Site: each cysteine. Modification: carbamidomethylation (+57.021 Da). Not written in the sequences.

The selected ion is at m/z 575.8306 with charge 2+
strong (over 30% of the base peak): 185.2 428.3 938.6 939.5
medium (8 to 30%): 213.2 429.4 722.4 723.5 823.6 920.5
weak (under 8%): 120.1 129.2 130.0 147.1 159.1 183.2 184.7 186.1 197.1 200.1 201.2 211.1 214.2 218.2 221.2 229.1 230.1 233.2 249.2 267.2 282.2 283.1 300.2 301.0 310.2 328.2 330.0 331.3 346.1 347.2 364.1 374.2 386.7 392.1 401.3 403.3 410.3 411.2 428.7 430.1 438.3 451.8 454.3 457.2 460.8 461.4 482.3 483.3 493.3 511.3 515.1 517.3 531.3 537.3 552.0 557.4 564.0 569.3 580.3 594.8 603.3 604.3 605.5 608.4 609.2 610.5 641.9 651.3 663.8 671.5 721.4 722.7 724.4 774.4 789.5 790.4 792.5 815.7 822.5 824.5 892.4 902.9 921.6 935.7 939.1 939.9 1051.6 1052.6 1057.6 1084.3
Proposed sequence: VIDTFFPIAK - near certain, 99%
Monoisotopic mass: 1149.6434 Da; Precursor mass error: +2.8 ppm; Source protein: A-type ATP synthase subunit A (atpA, A9A2R0); Location: 217-226; Organism: Nitrosopumilus maritimus; Neutral mass: 1149.647 Da
Fragment assignments:
a2	185.2
y8	938.6
y4	428.3
b2	213.2
y7	823.6
y6	722.4
y8-H2O	920.5
y9	1051.6
y2	218.2
b3	328.2
y9 M+1	1052.6
y1	147.1
y7 M+1	824.5
y1-H2O	129.2
a3	300.2
imm F	120.1
y5-H2O	557.4
a7	792.5
b3-H2O	310.2

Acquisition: This one is from Nitrosopumilus maritimus SCM1. Peptides were generated by digestion with trypsin. The spectra were recorded on Orbitrap Fusion. The fragment scans are low resolution (about ±0.5 m/z).